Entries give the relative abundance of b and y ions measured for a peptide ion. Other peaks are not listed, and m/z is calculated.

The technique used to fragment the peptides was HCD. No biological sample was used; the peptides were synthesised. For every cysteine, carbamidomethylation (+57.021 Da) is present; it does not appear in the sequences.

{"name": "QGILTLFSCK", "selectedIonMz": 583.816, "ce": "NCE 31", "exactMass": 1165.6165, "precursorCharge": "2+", "Mz": [147.113, 186.087, 299.171, 307.143, 394.175, 412.255, 434.733, 541.244, 654.328, 755.376, 868.460, 981.544, 1020.518, 1038.565], "rel_int": [16, 27, 48, 26, 53, 3, 3, 68, 64, 100, 69, 17, 2, 13], "assignment": ["y1", "b2", "b3", "y2", "y3", "b4", "y7^2", "y4", "y5", "y6", "y7", "y8", "b9", "y9"]}

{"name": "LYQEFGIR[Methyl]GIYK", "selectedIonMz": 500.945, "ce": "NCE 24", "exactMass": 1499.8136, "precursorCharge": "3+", "Mz": [147.113, 277.155, 310.176, 405.213, 410.756, 484.290, 548.811, 612.840, 694.372, 967.572, 1078.568], "rel_int": [1, 12, 2, 2, 2, 6, 18, 100, 44, 1, 1], "assignment": ["y1", "b2", "y2", "b3", "y7^2", "y8^2", "y9^2", "y10^2", "y11^2", "y8", "b9"]}

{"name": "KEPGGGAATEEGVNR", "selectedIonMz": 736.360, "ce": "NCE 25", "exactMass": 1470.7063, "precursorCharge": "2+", "Mz": [258.145, 445.252, 574.294, 607.792, 672.313, 703.337, 804.385, 875.422, 946.459, 1003.480, 1027.469, 1060.502, 1117.523, 1214.576, 1343.619], "rel_int": [4, 3, 2, 100, 7, 2, 4, 4, 1, 1, 1, 2, 2, 21, 1], "assignment": ["b2", "y4", "y5", "y13^2", "y14^2", "y6", "y7", "y8", "y9", "y10", "b11", "y11", "y12", "y13", "y14"]}

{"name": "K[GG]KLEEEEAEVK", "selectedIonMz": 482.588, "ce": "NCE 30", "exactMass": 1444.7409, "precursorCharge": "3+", "Mz": [147.113, 246.181, 307.187, 371.240, 371.708, 375.224, 436.230, 446.261, 484.324, 575.304, 613.367, 704.346, 742.409, 833.389, 871.452, 1075.515], "rel_int": [39, 73, 7, 16, 8, 20, 6, 77, 29, 100, 43, 70, 39, 40, 13, 6], "assignment": ["y1", "y2", "b4^2", "b2", "b5^2", "y3", "b6^2", "y4", "b3", "y5", "b4", "y6", "b5", "y7", "b6", "y9"]}

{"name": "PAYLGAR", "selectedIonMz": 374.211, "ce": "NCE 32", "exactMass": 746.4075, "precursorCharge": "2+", "Mz": [169.097, 175.119, 303.178, 332.160, 416.262, 579.325, 650.362], "rel_int": [35, 22, 22, 7, 32, 78, 100], "assignment": ["b2", "y1", "y3", "b3", "y4", "y5", "y6"]}

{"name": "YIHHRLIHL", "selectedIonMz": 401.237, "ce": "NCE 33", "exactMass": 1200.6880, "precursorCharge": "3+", "Mz": [132.102, 269.161, 326.219, 354.190, 382.245, 394.748, 410.732, 414.214, 463.278, 467.275, 495.329, 519.820, 535.804, 651.430, 707.374, 788.489, 820.458, 925.548, 933.542], "rel_int": [30, 64, 5, 17, 4, 38, 12, 16, 100, 6, 4, 12, 2, 28, 7, 85, 8, 5, 12], "assignment": ["y1", "y2", "y5^2", "b5^2", "y3", "y6^2", "b6^2", "b3", "y7^2", "b7^2", "y4", "y8^2", "b8^2", "y5", "b5", "y6", "b6", "y7", "b7"]}

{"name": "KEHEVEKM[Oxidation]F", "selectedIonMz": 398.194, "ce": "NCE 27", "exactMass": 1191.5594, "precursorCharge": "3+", "Mz": [166.086, 258.145, 262.627, 312.161, 313.122, 335.167, 395.204, 440.730, 441.217, 468.218, 514.247, 524.246, 532.740, 570.259, 623.315, 669.328, 752.357, 798.370, 880.452], "rel_int": [100, 30, 35, 29, 68, 19, 94, 32, 46, 19, 24, 67, 27, 59, 27, 30, 35, 21, 21], "assignment": ["y1", "b2", "b4^2", "b5^2", "y2", "y5^2", "b3", "b7^2", "y3", "y7^2", "b8^2", "b4", "y8^2", "y4", "b5", "y5", "b6", "y6", "b7"]}

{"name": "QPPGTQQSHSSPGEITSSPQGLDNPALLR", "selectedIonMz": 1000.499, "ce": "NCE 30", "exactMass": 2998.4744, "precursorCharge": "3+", "Mz": [175.119, 226.119, 288.203, 401.287, 548.809, 569.377, 597.336, 609.299, 640.852, 683.420, 709.818, 798.447, 816.884, 903.916, 911.531, 932.992, 968.552, 976.508, 1096.611, 1135.513, 1193.664, 1280.696, 1367.728, 1387.689, 1468.775, 1581.859], "rel_int": [8, 10, 8, 4, 1, 16, 70, 1, 11, 25, 2, 19, 1, 2, 8, 13, 33, 2, 8, 4, 100, 20, 18, 17, 17, 2], "assignment": ["y1", "b2", "y2", "y3", "y10^2", "y5", "y11^2", "b6", "y12^2", "y6", "b14^2", "y7", "b16^2", "b18^2", "y8", "y18^2", "y9", "y19^2", "y10", "b11", "y11", "y12", "y13", "y27^2", "y14", "y15"]}

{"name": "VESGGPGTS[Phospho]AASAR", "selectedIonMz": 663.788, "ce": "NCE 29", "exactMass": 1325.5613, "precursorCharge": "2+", "Mz": [175.119, 229.118, 246.156, 316.150, 333.188, 404.225, 430.193, 449.195, 475.262, 477.706, 506.216, 549.732, 584.267, 642.261, 685.315, 800.330, 897.383, 954.404, 1011.426, 1098.458], "rel_int": [21, 84, 8, 16, 31, 17, 14, 100, 17, 50, 19, 72, 8, 21, 6, 15, 59, 27, 38, 75], "assignment": ["y1", "b2", "y2", "b3", "y3", "y4", "b5", "y9^2", "y5", "y10^2", "y11^2", "y12^2", "b7", "y6", "b8", "y8", "y9", "y10", "y11", "y12"]}

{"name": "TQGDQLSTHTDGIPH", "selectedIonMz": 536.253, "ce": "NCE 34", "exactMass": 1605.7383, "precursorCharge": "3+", "Mz": [156.077, 230.114, 253.130, 287.135, 388.688, 402.162, 423.235, 439.212, 482.728, 538.262, 539.270, 603.299, 639.310, 660.813, 689.323, 776.369, 877.416, 964.448, 1077.532], "rel_int": [42, 30, 100, 2, 7, 1, 5, 4, 12, 3, 8, 2, 6, 2, 9, 4, 2, 6, 1], "assignment": ["y1", "b2", "y2", "b3", "y7^2", "b4", "y4", "y8^2", "y9^2", "y5", "y10^2", "y11^2", "y6", "y12^2", "y13^2", "y7", "y8", "y9", "y10"]}

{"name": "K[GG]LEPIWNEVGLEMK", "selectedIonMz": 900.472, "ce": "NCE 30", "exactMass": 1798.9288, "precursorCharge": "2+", "Mz": [147.113, 278.153, 356.229, 407.196, 485.272, 520.280, 577.301, 658.339, 676.370, 695.409, 805.412, 881.488, 919.455, 995.531, 1105.535, 1124.573, 1218.619, 1223.642, 1315.672, 1393.747, 1444.714, 1557.798], "rel_int": [6, 14, 25, 6, 100, 4, 29, 7, 13, 12, 11, 6, 24, 3, 32, 3, 4, 4, 95, 3, 34, 5], "assignment": ["y1", "y2", "b2", "y3", "b3", "y4", "y5", "y11^2", "y6", "b5", "y7", "b6", "y8", "b7", "y9", "b8", "y10", "b9", "y11", "b11", "y12", "y13"]}